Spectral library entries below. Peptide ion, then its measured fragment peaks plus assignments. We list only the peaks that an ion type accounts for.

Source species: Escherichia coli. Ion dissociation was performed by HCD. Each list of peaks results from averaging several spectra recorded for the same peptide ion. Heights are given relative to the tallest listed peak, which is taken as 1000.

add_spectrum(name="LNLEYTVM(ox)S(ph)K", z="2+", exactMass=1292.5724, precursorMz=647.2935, peakList=[(129.102, 358, "y(1)-18"), (130.086, 126, "y(1)-17"), (136.076, 234, "imm Y"), (147.113, 199, "y(1)"), (173.128, 116, "int. TV-28"), (183.113, 273, "int. TV-18"), (200.139, 275, "a(2)"), (201.123, 84, "int. TV"), (211.107, 184, "b(2)-17"), (215.139, 111, "int. LE-28"), (228.134, 1000, "b(2)"), (243.134, 97, "int. LE"), (341.218, 139, "b(3)"), (363.169, 288, "y(3)-98"), (462.237, 99, "y(4)-98"), (563.285, 165, "y(5)-98"), (661.261, 101, "y(5)"), (726.347, 251, "y(6)-98"), (824.324, 159, "y(6)"), (855.387, 129, "y(7)-98"), (968.473, 120, "y(8)-98")])
Estimated probability: 95%

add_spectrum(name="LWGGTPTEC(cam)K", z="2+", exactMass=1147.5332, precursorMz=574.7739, peakList=[(129.103, 193, "y(1)-18"), (130.087, 62, "y(1)-17"), (147.113, 119, "y(1)"), (159.092, 281, "imm W"), (272.176, 484, "a(2)"), (300.171, 194, "b(2)"), (307.144, 291, "y(2)"), (418.176, 75, "y(3)-18"), (436.187, 73, "y(3)"), (509.720, 82, "y(9)-17(2+)"), (616.277, 70, "y(5)-18"), (634.287, 583, "y(5)"), (735.336, 58, "y(6)"), (792.356, 90, "y(7)"), (831.367, 165, "y(8)-18"), (849.378, 1000, "y(8)"), (1035.458, 110, "y(9)")])
Estimated probability: 99%